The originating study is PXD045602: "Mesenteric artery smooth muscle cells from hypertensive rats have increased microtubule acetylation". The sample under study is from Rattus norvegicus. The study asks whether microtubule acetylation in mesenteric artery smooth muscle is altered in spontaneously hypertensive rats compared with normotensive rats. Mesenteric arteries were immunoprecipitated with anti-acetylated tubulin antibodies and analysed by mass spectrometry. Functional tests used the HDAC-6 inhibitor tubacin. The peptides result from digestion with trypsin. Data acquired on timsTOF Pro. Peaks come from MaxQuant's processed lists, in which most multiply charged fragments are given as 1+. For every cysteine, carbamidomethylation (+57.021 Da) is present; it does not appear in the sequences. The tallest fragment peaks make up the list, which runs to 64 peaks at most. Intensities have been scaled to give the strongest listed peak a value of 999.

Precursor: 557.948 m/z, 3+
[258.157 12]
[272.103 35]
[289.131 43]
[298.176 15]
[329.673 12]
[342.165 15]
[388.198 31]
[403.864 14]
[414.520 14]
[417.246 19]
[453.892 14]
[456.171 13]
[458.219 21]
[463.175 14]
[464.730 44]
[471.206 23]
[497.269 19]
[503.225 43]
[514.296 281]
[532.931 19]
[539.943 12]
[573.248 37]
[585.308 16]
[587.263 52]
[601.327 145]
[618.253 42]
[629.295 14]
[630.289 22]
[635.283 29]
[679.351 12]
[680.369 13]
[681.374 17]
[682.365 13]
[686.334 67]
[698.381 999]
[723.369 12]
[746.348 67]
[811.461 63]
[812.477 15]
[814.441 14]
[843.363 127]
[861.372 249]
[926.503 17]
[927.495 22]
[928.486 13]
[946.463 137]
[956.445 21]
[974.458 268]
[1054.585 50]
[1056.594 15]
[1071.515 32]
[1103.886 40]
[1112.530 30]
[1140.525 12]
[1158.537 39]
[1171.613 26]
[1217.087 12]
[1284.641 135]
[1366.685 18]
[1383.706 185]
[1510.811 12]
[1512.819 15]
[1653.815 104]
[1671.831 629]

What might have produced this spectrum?
- CKVN(deam)N(deam)KDLPSPIER | secure

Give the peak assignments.
- y6+, 698.381
- precursor+, 1671.831
- y4+, 514.296
- b8+, 974.458
- b7+, 861.372
- y12+, 1383.706
- y5+, 601.327
- a8+, 946.463
- y11+, 1284.641
- b7-H2O+, 843.363
- b6+, 746.348
- y7+, 811.461
- y9+, 1054.585
- b2+, 289.131
- b4+, 503.225
- b5+, 618.253
- b10+, 1158.537
- b2-NH3+, 272.103
- b9+, 1071.515
- b3+, 388.198
- b8-H2O+, 956.445
- KVN(deam)N(deam) internal, 458.219
- y3+, 417.246
- y4-NH3+, 497.269
- y12-NH3+, 1366.685
- y10++, 585.308
- LPS internal, 298.176
- y6-H2O+, 680.369
- b10-H2O+, 1140.525

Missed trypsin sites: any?
2 in total, after K2 and K6.

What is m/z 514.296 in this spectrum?
The peak at m/z 514.296 is the ion y4+, which here means the last 4 residues (PIER), charge 1+.

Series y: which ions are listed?
y3, y4, y5, y6, y7, y9, y10, y11 and y12.

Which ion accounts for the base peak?
m/z 698.381 is assigned as y6+, that is, the last 6 residues (PSPIER), charge 1+.